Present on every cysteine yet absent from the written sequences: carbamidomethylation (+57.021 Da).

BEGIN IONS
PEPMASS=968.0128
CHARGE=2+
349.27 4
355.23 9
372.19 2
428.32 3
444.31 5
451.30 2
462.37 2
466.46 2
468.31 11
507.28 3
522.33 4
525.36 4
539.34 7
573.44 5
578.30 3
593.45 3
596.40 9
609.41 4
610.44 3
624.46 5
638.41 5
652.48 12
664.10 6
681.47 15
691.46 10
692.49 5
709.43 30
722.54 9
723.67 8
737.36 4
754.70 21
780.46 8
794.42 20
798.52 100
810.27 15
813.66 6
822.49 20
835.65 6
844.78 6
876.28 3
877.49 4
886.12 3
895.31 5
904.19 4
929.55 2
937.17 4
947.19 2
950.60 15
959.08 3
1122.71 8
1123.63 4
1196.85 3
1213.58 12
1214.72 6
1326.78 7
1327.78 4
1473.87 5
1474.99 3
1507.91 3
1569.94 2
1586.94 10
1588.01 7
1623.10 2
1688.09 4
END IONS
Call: ALKDNGVDREDLFITTK - 99%
Molecular formula: C84H139N23O29
Precursor error: +0.1 ppm
Explained intensity: 29%
Cleavages seen: 8 of 16
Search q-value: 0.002
Protein's organism: Staphylococcus aureus
Measured neutral mass: 1934.011 Da
Order not shown by the fragments: A1-L2, K3-D4, N5-D8, R9-D11, T16-K17
Ion assignments: 349.27: y3; 462.37: y4; 609.41: y5; 722.54: y6; 1122.71: y9; 1507.91: y13; 754.70: y13^2; 876.28: y15^2; 428.32: b4; 1213.58: b11; 1326.78: b12; 1473.87: b13; 1586.94: b14; 1688.09: b15; 444.31: y4-18; 525.36: b5-17; 681.47: b7-17; 1569.94: b14-17; 959.08: parent-18^2; 1123.63: y9 M+1; 1214.72: b11 M+1; 1327.78: b12 M+1; 1474.99: b13 M+1; 1588.01: b14 M+1

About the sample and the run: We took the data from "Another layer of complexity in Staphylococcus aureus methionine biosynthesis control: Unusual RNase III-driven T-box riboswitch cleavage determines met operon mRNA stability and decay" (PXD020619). Taxonomy: Staphylococcus aureus subsp. aureus str. Newman. The study examines how a T-box riboswitch and RNase III/RNase J-mediated RNA decay control the methionine biosynthesis operon metICFE-mdh in Staphylococcus aureus. For proteomics, bacteria grown in chemically defined medium without methionine were given methionine and sampled over time, both for label-free protein quantification and for protein half-life determination by a SILAC-style heavy/light arginine and lysine medium switch. Recorded for this sample: strain: Newman; material: cells; medium: chemically defined medium without methionine; treatment: methionine addition after methionine deprivation; dose: 10 mM methionine. Proteins were cut into peptides with trypsin. The fragment scans are low resolution (about ±0.5 m/z).